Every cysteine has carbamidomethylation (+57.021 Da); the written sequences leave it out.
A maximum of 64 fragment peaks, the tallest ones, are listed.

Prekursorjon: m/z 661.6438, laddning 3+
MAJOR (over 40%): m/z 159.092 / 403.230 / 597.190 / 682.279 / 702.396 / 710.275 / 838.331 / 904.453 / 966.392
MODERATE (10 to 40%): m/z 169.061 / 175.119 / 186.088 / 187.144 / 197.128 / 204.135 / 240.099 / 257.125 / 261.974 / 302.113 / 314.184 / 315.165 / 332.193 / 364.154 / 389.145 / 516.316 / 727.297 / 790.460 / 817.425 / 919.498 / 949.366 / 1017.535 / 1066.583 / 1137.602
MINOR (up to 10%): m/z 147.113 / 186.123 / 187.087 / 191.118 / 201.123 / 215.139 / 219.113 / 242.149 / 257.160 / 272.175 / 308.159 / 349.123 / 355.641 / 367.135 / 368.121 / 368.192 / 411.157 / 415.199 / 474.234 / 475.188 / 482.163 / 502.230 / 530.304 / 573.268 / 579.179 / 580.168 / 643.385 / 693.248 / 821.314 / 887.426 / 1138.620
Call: NDHDDLQQISDWIAQGK
Confidence in the match: confident, 99%
Alternatives: -
Chemical formula: C84H127N25O31
Share of listed intensity explained: 78%
Bond coverage: 14 of 16
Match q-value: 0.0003
From protein: Enoyl reductase (ER) domain-containing protein (BJF96_g7692, A0A2J8BW76)
Location: 287-303
Matched peaks:
147.113 y1
204.135 y2
332.193 y3
403.230 y4
516.316 y5
702.396 y6
817.425 y7
904.453 y8
1017.535 y9
367.135 b3
482.163 b4
597.190 b5
710.275 b6
355.641 b6²⁺
838.331 b7
966.392 b8
186.123 y2-H2O
314.184 y3-H2O
315.165 y3-NH3
887.426 y8-NH3
349.123 b3-H2O
579.179 b5-H2O
580.168 b5-NH3
693.248 b6-NH3
821.314 b7-NH3
411.157 b7-NH3²⁺
949.366 b8-NH3
475.188 b8-NH3²⁺
682.279 a6
186.088 int. QG
201.123 int. IS
242.149 int. LQ
257.125 int. QQ
302.113 int. DW
368.121 int. DHD
389.145 int. SDW
415.199 int. DWI
502.230 int. ISDW
159.092 immonium W

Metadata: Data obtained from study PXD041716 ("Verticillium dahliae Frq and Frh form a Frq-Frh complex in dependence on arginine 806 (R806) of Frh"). This one is from Verticillium dahliae JR2. Recorded for this sample: strain: JR2; material: mycelium; medium: simulated xylem medium; time: 2 days; extract: GFP pull-down eluate. Cleavage enzyme: trypsin. Which instrument? Q Exactive HF. Processing: isotope clusters collapsed and converted to charge 1; other peaks left as measured.